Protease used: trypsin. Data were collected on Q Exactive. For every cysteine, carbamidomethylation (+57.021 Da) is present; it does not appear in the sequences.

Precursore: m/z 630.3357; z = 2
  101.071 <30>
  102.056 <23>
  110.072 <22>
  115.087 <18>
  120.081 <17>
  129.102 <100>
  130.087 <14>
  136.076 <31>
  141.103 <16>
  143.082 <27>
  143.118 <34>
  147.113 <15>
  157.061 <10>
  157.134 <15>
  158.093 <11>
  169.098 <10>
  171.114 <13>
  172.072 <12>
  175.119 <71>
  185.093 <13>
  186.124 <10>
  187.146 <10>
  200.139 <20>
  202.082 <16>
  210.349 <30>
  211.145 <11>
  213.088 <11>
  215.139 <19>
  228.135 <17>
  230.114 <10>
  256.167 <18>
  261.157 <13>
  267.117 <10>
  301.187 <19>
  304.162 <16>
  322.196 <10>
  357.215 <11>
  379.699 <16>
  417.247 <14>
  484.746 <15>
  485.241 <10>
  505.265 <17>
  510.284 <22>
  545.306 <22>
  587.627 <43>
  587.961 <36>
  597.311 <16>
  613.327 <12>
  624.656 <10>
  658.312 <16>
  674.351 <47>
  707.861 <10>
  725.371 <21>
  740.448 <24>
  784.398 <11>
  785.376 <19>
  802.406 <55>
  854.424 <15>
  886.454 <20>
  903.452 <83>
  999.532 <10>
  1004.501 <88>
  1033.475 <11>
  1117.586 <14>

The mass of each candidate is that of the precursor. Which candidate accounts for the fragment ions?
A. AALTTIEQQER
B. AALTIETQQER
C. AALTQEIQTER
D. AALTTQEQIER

The answer is D. Number of matched b and y ions: 9 for A, 8 for B, 8 for C and 12 for D.

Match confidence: firm, 99%
Peak identities: 101.071 -> immonium Q; 102.056 -> immonium E; 115.087 -> a2; 143.082 -> b2; 158.093 -> y1-NH3; 175.119 -> y1; 256.167 -> b3; 304.162 -> y2; 357.215 -> b4; 417.247 -> y3; 545.306 -> y4; 674.351 -> y5; 784.398 -> y6-H2O; 785.376 -> y6-NH3; 802.406 -> y6; 903.452 -> y7; 1004.501 -> y8; 1117.586 -> y9